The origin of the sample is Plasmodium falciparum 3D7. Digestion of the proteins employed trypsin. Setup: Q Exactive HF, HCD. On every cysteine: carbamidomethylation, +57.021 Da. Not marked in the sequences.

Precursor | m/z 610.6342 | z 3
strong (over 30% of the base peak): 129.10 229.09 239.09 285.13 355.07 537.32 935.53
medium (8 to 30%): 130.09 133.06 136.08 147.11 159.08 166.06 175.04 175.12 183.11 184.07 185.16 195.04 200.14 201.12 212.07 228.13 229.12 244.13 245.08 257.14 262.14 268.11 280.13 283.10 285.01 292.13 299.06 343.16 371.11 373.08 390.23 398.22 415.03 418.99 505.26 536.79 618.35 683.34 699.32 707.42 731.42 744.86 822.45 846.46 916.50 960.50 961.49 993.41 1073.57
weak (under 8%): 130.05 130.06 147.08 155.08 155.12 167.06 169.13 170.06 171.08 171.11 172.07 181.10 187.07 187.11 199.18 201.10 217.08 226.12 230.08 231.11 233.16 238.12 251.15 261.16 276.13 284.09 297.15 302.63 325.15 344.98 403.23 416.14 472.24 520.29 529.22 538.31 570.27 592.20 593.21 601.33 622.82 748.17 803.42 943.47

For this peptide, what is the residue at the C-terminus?
Lysine [K].

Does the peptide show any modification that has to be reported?
Negative.

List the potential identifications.
  NNIDEGNINDILDKDK (confidence 0.99)

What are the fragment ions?
  129.10 y1-H2O+
  130.09 y1-NH3+
  147.11 y1+
  187.11 y3-NH3++
  201.10 a2+
  212.07 b2-NH3+
  229.09 b2+
  244.13 y2-H2O+
  262.14 y2+
  325.15 b3-NH3+
  343.16 int(NID)
  390.23 y3+
  416.14 int(DEGN)
  472.24 y8-NH3++
  505.26 y4+
  601.33 y5-NH3+
  618.35 y5+
  622.82 y11++
  731.42 y6+
  744.86 y13++
  846.46 y7+
  943.47 y8-NH3+
  960.50 y8+
  1073.57 y9+

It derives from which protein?
Zinc finger protein, putative (PF3D7_1008100, Q8IJW2), residues 1789 to 1804.